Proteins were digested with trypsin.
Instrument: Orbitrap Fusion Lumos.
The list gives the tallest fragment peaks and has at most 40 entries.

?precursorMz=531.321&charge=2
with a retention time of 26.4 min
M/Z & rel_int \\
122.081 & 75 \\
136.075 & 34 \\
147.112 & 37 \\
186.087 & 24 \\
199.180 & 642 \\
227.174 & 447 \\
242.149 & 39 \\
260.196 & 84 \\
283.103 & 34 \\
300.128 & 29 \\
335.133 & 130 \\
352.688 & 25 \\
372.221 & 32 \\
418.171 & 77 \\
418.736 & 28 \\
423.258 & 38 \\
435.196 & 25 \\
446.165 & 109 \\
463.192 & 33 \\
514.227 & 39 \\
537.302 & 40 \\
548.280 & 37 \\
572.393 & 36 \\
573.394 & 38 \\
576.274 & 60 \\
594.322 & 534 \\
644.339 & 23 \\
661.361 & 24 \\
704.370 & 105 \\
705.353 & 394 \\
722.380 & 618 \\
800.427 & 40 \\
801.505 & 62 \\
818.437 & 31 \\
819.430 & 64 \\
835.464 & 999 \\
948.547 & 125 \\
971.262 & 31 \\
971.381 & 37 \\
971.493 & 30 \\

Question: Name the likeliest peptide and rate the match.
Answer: LLIQGNYLK
ID confidence: very high
Not ruled out: none

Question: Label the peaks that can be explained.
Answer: 136.075 immonium Y; 147.112 y_1; 186.087 internal-QG; 199.180 a_2; 227.174 b_2; 242.149 internal-IQ; 260.196 y_2; 300.128 internal-QGN; 335.133 internal-GNY; 423.258 y_3; 463.192 internal-QGNY; 537.302 y_4; 594.322 y_5; 705.353 y_6-NH3; 722.380 y_6; 818.437 y_7-NH3; 835.464 y_7; 948.547 y_8

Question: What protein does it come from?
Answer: DBF4-type domain-containing protein (SS50377_15091, V6LMY4), residues 292 to 300.

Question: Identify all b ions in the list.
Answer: b2.

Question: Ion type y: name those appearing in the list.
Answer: y1, y2, y3, y4, y5, y6, y7 and y8.